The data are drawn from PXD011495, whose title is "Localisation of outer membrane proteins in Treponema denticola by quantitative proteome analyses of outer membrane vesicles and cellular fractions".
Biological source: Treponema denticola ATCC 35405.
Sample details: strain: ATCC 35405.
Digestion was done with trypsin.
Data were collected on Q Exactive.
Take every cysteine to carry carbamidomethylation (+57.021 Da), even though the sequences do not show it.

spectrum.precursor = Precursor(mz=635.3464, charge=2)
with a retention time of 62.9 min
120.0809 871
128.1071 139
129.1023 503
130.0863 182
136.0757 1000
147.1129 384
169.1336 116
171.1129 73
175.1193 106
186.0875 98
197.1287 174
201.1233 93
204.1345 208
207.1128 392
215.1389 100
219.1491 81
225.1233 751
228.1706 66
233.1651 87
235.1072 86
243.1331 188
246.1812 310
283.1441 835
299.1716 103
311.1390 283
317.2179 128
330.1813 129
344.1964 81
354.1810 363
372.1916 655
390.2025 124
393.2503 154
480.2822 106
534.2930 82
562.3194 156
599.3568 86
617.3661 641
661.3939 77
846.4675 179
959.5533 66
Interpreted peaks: 147.1129 y1 +K | 204.1345 y2 +G | 317.2179 y3 +I | 562.3194 y6 +SSA | 661.3939 y7 +V | 846.4675 y9 +GQ | 959.5533 y10 +I | 480.2822 y10^2+ | 311.1390 b2 +YF | 129.1023 y1-18 | 130.0863 y1-17 | 283.1441 a2 | 171.1129 int IG | 186.0875 int GQ | 299.1716 int IGQ | 120.0809 imm(F) | 136.0757 imm(Y)
Peptide: YFIGQVSSAIGK - 99%
Modified residues: none
Elemental formula: C59H92N14O17
Calculated monoisotopic mass: 1268.6765 Da
Explained intensity: 51%
Source protein: DNA-directed RNA polymerase subunit beta (rpoB, Q73JJ7)
Residues: 572-583
Measured neutral mass: 1268.678 Da
Stretches of unproven order: Y1-F2, G4-Q5, S7-A9